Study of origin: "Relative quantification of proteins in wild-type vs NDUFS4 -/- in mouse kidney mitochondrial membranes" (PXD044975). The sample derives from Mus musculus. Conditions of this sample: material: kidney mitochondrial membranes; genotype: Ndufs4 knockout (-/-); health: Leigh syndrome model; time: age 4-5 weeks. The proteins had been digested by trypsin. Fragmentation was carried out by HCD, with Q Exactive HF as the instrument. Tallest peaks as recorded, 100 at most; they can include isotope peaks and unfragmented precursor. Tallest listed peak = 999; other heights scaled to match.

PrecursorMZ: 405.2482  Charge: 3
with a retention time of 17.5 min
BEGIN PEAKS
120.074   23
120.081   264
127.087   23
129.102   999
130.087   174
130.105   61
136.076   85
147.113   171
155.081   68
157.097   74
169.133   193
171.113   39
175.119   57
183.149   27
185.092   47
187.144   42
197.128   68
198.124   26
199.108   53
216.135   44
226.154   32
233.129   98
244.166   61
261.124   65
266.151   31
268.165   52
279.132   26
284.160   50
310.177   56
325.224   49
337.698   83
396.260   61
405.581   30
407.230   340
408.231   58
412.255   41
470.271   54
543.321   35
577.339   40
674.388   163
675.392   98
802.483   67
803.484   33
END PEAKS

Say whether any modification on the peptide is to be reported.
No, nothing to report.

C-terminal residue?
Lysine, i.e. K.

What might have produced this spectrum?
KSPVKPGIPYK
Chance of being right: 0.99

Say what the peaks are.
129.102: y1-18 | 407.230: y3 | 130.087: y1-17 | 147.113: y1 | 674.388: y6 | 675.392: y6 isotope | 136.076: immonium Y | 337.698: y6^2+ | 157.097: b3^2+ | 802.483: y7 | 130.105: y1-18 isotope | 396.260: int. KPGI | 408.231: y3 isotope | 310.177: y2 | 199.108: b2-17 | 268.165: int. PGI | 284.160: int. SPV | 325.224: int. PVK | 216.135: b2 | 412.255: b4 | 577.339: y5 | 543.321: y10^2+ | 803.484: y7 isotope | 266.151: int. SPV-18 | 198.124: b2-18